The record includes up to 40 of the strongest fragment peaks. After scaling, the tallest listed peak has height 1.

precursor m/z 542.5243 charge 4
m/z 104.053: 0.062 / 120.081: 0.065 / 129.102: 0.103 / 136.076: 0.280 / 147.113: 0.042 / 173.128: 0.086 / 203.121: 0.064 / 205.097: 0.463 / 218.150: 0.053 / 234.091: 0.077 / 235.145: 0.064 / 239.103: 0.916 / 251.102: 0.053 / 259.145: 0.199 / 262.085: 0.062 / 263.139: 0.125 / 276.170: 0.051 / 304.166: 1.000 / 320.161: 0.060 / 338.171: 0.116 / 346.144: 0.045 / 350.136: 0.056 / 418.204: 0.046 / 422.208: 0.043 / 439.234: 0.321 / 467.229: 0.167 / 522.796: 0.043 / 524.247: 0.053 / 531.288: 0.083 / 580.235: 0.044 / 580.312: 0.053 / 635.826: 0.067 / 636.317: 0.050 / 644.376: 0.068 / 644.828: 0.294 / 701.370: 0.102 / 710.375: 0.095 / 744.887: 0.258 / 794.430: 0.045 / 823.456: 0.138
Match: MVDYAVSIEDAEERNKVAK
Probability correct: 99%
PTMs: none; Elemental formula: C92H151N25O33S; Theoretical neutral mass: 2166.0627 Da; Precursor error: +2.5 ppm; Intensity explained: 28%; Bonds covered: 9 of 18; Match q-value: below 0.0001
Identified fragments: 147.113 y1+ | 218.150 y2+ | 522.796 y9++ | 580.312 y10++ | 644.828 y11++ | 701.370 y12++ | 744.887 y13++ | 794.430 y14++ | 346.144 b3+ | 580.235 b5+ | 129.102 y1-H2O+ | 635.826 y11-H2O++ | 636.317 y11-NH3++ | 203.121 a2+ | 350.136 DYA internal | 104.053 imm M | 136.076 imm Y

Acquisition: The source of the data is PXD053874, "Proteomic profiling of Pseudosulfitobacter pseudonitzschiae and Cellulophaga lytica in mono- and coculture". The study's record names Cellulophaga lytica and Pseudosulfitobacter pseudonitzschiae. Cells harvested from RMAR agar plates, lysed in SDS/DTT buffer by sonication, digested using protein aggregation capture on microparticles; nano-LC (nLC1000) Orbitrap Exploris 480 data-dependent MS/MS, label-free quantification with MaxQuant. The sample: material: cells from agar colonies; medium: RMAR agar (1.2% agar). Proteolysis was carried out with trypsin. Recorded with HCD fragmentation (instrument: Orbitrap Exploris 480).